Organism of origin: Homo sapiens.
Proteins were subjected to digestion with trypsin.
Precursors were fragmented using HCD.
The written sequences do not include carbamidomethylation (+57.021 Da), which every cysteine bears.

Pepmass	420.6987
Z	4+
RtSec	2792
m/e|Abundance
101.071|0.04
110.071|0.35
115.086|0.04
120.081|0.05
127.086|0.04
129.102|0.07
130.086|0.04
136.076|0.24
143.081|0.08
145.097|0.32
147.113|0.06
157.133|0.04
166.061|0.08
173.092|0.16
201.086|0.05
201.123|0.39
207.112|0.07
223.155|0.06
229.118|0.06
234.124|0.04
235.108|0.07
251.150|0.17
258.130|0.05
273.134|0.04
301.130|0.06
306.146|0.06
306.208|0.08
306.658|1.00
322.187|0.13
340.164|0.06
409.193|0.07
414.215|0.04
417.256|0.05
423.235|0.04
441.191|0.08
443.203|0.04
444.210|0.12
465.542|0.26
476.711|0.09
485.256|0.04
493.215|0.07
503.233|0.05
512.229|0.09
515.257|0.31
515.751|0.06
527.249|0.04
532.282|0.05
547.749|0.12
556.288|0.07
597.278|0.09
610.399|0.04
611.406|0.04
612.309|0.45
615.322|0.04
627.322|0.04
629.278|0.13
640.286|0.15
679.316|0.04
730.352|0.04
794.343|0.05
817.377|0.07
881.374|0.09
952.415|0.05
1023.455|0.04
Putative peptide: TALHYAAASDM[Oxidation]DRNK
Chance of being right: 0.99
Could also be: none
Modifications: oxidation on M11 | Calculated mass: 1678.7733 Da | Error: -4.5 ppm | Explained intensity: 58% | Cleavages seen: 12 of 14 | From protein: Serine/threonine-protein phosphatase 6 regulatory ankyrin repeat subunit B (ANKRD44, Q8N8A2)
Ions assigned:
immonium H: 110.071
int(AA-CO): 115.086
y1-H2O: 129.102
y1-NH3: 130.086
immonium Y: 136.076
int(AA): 143.081
a2: 145.097
y1: 147.113
b2: 173.092
int(YA-CO): 207.112
int(LH-CO): 223.155
int(YA): 235.108
int(LH): 251.150
y4-NH3++: 258.130
int(HY-CO): 273.134
int(HY): 301.130
int(YAA): 306.146
int(ALH): 322.187
y5++: 340.164
y7-CH4SO++: 409.193
int(LHY): 414.215
y3: 417.256
b4: 423.235
y7++: 441.191
int(HYAA): 443.203
y12+++: 465.542
y8++: 476.711
y13+++: 503.233
y9++: 512.229
y4-NH3: 515.257
y10-CH4SO++: 515.751
y4: 532.282
y10++: 547.749
y11-CH4SO++: 597.278
y5-CH4SO: 615.322
y11++: 629.278
y5: 679.316
y6: 794.343
y7-CH4SO: 817.377
y7: 881.374
y8: 952.415
y9: 1023.455